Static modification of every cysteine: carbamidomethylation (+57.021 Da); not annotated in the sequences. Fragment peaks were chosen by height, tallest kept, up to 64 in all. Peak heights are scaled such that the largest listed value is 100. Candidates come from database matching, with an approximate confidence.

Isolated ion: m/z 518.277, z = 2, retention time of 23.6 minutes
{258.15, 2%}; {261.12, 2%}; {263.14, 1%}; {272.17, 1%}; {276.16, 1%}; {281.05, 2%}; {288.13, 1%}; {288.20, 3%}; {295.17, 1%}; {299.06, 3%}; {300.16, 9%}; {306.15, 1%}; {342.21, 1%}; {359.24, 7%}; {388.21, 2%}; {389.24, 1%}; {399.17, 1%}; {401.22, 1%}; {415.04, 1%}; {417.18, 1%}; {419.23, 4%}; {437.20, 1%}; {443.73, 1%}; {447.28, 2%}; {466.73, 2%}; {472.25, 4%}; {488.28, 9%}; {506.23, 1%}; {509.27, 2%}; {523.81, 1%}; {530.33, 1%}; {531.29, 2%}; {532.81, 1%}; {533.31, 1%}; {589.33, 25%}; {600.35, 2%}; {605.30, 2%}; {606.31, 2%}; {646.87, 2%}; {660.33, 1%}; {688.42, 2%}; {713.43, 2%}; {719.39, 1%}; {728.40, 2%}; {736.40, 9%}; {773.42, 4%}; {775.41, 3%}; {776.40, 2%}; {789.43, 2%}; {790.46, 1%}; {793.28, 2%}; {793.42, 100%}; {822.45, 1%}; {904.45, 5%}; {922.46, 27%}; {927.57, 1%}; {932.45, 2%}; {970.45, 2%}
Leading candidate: LEGFTEALR (very strong, 99%)
PTMs: none
Formula: C46H74N12O15
Explained intensity: 74%
Precursor neutral mass: 1034.539 Da
Order not fixed by the main ion series: L8-R9
Annotation:
- y7, 793.42
- y8, 922.46
- y5, 589.33
- y4, 488.28
- y6, 736.40
- b3, 300.16
- y3, 359.24
- y8-H2O, 904.45
- y2, 288.20
- y7-H2O, 775.41
- y7-H2O(2+), 388.21
- parent-H2O(2+), 509.27
- int GFT-H2O, 288.13
- y5(2+), 295.17
- y3-NH3, 342.21
- int GFT, 306.15

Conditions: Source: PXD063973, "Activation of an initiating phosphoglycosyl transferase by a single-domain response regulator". The sample comes from Myxococcus xanthus DK 1622. Digestion protease: trypsin. Recorded with HCD fragmentation (instrument: Orbitrap Exploris 480).